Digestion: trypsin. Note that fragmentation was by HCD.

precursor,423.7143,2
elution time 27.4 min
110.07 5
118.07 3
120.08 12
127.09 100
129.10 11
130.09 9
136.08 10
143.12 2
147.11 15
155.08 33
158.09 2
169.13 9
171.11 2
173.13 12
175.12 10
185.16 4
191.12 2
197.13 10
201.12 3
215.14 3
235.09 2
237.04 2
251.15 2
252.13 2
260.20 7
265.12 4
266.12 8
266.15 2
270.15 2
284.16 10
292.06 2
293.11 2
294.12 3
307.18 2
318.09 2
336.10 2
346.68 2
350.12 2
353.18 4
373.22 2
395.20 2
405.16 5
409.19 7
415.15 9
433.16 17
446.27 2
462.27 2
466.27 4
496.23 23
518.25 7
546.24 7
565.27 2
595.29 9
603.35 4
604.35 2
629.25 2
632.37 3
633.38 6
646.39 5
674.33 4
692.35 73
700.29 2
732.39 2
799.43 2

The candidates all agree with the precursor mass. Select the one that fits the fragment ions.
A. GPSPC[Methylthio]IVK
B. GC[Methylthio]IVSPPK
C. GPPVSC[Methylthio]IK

It is C, GPPVSC[Methylthio]IK.

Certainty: very high
Peaks accounted for:
127.09 → a2
129.10 → y1-18
130.09 → y1-17
147.11 → y1
155.08 → b2
169.13 → int. PV-28
197.13 → int. PV
237.04 → int. SC[Methylthio]
252.13 → b3
260.20 → y2
266.15 → int. PVS-18
284.16 → int. PVS
318.09 → int. VSC[Methylthio]-18
336.10 → int. VSC[Methylthio]
346.68 → y6(2+)
350.12 → int. SC[Methylthio]I
395.20 → y7(2+)
409.19 → y3
433.16 → int. PVSC[Methylthio]
496.23 → y4
546.24 → int. PVSC[Methylthio]I
595.29 → y5
674.33 → y6-18
692.35 → y6